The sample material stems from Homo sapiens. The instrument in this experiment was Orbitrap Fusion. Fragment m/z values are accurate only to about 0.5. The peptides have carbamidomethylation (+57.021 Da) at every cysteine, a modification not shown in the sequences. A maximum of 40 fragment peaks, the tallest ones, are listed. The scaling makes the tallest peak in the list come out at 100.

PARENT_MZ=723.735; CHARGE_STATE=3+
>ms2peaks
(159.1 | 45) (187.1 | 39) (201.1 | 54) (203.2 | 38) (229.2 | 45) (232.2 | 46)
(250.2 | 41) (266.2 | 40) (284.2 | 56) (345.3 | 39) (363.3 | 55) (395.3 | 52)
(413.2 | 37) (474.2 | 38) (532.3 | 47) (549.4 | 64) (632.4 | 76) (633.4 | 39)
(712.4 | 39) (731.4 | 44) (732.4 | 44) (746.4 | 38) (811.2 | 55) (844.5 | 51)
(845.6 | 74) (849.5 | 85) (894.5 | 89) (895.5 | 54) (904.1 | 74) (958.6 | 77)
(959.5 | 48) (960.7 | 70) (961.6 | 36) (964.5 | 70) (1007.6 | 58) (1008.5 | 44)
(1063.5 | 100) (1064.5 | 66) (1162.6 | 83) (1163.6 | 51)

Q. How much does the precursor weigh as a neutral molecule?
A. First m/z − 1.00728, then × 3: 2168.183 Da.

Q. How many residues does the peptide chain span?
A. 18 residues.

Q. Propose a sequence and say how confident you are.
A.
1) K(+8)LISVETDIVVDHYK(+8)EEK(+8), 99%

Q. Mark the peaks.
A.
ion	m/z
b2-H2O	232.2
b2	250.2
y2	284.2
b3-H2O	345.3
b3	363.3
y3	413.2
y4 or b5	549.4
y5	712.4
y12 2+	746.4
b14 2+ or y13 2+	811.2
y6	849.5
b8	894.5
b8 13C	895.5
y15 2+	904.1
y16 2+	960.7
y7	964.5
b9	1007.6
b9 13C	1008.5
y8	1063.5
y8 13C	1064.5
y9	1162.6
y9 13C	1163.6